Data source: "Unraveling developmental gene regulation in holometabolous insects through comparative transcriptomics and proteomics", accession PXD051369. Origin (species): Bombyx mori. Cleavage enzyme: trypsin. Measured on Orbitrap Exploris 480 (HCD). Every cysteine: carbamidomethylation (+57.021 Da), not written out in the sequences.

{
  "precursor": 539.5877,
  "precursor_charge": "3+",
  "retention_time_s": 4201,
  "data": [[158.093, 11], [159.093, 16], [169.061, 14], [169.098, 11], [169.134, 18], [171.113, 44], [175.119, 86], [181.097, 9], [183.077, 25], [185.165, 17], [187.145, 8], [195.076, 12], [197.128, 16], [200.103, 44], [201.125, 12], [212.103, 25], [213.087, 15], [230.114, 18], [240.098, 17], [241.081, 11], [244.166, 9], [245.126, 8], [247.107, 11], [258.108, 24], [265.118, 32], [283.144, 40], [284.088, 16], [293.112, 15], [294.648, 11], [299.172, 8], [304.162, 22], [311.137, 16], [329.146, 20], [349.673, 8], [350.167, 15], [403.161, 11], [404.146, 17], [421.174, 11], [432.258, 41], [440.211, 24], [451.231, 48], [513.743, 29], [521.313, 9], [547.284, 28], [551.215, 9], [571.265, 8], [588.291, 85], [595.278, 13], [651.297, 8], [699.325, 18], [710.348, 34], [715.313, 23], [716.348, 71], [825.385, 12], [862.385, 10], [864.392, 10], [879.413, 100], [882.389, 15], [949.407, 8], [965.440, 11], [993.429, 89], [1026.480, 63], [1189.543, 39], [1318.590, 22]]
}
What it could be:
#1 VAQEYFYQHFER | secure, 99%
Chemical formula: C76H101N19O21 | Error: -0.4 ppm | Explained intensity: 62% | Backbone bonds with an ion: 10 of 11 | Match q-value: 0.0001 | Neutral mass: 1615.741 Da
Explained peaks:
m/z 158.093: y1-NH3
m/z 171.113: b2
m/z 175.119: y1
m/z 200.103: int AQ
m/z 230.114: int QE-CO
m/z 240.098: int QE-H2O
m/z 258.108: int QE
m/z 265.118: int EY-CO
m/z 293.112: int EY
m/z 294.648: y4²⁺
m/z 299.172: b3
m/z 304.162: y2
m/z 311.137: int AQE-H2O
m/z 329.146: int AQE
m/z 349.673: y5-H2O²⁺
m/z 350.167: y5-NH3²⁺
m/z 403.161: int QEY-H2O
m/z 421.174: int QEY
m/z 440.211: y6²⁺
m/z 451.231: y3
m/z 513.743: y7²⁺
m/z 571.265: y4-NH3
m/z 588.291: y4
m/z 595.278: y8²⁺
m/z 699.325: y5-NH3
m/z 715.313: y10-NH3²⁺
m/z 716.348: y5
m/z 862.385: y6-NH3
m/z 879.413: y6
m/z 1026.480: y7
m/z 1189.543: y8
m/z 1318.590: y9